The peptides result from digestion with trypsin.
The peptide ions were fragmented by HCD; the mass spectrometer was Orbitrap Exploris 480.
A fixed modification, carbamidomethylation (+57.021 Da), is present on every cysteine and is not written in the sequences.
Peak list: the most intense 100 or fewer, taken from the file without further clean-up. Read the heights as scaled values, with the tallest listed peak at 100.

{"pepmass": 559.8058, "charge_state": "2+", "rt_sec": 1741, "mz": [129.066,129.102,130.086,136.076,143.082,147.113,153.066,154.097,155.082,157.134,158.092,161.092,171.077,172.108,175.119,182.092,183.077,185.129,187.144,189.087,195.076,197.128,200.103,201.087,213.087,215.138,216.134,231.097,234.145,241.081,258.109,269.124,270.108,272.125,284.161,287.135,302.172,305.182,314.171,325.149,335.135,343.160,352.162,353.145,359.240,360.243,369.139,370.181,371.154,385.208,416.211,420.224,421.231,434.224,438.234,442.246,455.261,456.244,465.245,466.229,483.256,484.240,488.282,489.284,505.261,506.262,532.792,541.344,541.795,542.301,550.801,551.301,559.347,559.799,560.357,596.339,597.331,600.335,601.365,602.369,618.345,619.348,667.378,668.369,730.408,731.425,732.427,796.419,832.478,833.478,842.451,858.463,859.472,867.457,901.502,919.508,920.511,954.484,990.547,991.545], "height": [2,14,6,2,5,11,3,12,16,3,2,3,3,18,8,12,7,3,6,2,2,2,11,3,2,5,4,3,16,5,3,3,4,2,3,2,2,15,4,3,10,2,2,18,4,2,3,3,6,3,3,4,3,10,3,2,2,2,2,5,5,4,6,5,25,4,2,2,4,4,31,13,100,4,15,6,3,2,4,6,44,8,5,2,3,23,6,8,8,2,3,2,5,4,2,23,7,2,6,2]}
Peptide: QASTILAEASK (confident)
PTMs: none | Mass error: -0.8 ppm | Backbone bonds with an ion: 10 of 10 | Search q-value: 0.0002
Marked peaks: 147.113: y1, 234.145: y2, 305.182: y3, 434.224: y4, 505.261: y5, 618.345: y6, 731.425: y7, 832.478: y8, 919.508: y9, 990.547: y10, 200.103: b2, 287.135: b3, 129.102: y1-18, 130.086: y1-17, 216.134: y2-18, 416.211: y4-18, 600.335: y6-18, 901.502: y9-18, 182.092: b2-18, 183.077: b2-17, 269.124: b3-18, 270.108: b3-17, 371.154: b4-17, 483.256: b5-18, 484.240: b5-17, 596.339: b6-18, 667.378: b7-18, 796.419: b8-18, 867.457: b9-18, 954.484: b10-18, 172.108: a2, 550.801: p-18^2, 157.134: LA-28 internal, 161.092: ST-28 internal, 171.077: ST-18 internal, 185.129: LA internal, 187.144: TI-28 internal, 189.087: ST internal, 197.128: TI-18 internal, 201.087: AE internal, 215.138: TI internal, 272.125: AEA internal, 284.161: STI-18 internal, 302.172: STI internal, 314.171: LAE internal, 385.208: LAEA internal, 506.262: y5+i, 551.301: p-18^2+i, 619.348: y6+i, 732.427: y7+i, 833.478: y8+i, 920.511: y9+i, 991.545: y10+i